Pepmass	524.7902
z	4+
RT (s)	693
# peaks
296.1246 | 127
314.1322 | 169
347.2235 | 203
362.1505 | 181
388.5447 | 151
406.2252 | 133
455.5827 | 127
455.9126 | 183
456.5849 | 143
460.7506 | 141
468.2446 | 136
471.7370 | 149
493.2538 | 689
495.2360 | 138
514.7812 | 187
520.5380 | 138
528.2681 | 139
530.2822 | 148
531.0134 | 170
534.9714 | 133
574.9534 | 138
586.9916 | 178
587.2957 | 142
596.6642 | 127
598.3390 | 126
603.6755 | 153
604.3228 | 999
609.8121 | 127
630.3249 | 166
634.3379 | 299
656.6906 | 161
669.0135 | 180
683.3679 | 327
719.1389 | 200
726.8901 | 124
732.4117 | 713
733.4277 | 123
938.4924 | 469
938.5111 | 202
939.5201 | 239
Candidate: RFDGKKPDTLGSNTRLYK
Probability: 0.60
Alternatives: other - 0.40
What each peak is: {"455.5827": "y12³⁺", "455.9126": "y12³⁺ 13C", "460.7506": "y8-H2O²⁺", "520.5380": "parent-NH3⁴⁺", "587.2957": "b5-NH3", "604.3228": "b5", "634.3379": "y11²⁺", "732.4117": "b6", "938.5111": "y8", "939.5201": "y8 13C"}

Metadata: organism=Mus musculus. The sample: material: liver; extract: endogenous peptide extract. The experiment did not involve protease digestion of the sample. The experiment used timsTOF HT as its mass spectrometer.